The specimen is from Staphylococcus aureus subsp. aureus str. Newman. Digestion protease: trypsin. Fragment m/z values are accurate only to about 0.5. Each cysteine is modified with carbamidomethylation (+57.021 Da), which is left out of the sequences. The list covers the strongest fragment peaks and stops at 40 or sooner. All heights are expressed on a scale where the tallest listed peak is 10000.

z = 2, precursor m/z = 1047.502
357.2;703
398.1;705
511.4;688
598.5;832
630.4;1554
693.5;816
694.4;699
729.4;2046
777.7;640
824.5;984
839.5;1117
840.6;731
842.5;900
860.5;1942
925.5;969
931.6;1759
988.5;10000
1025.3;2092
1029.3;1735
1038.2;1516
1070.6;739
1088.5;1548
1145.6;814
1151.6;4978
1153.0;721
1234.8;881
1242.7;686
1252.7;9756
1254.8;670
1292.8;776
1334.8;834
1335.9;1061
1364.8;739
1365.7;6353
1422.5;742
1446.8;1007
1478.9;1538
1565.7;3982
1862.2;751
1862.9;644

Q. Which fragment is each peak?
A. 630.4 -> y5; 860.5 -> y7 +MV; 931.6 -> y8 +A; 988.5 -> y9 +G; 1151.6 -> y10 +Y; 1252.7 -> y11 +T; 1365.7 -> y12 +I; 1478.9 -> y13 +I; 1565.7 -> y14 +S; 842.5 -> b8; 398.1 -> b4-H2O; 511.4 -> b5-H2O; 598.5 -> b6-H2O; 824.5 -> b8-H2O; 925.5 -> b9-H2O; 1088.5 -> b10-H2O; 1145.6 -> b11-H2O; 1446.8 -> b14-H2O; 729.4 -> y6 or b7

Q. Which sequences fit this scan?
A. EGNDISIITYGAMVQESMK[+8.0142]
Chance of being right: 99%
Close rivals: none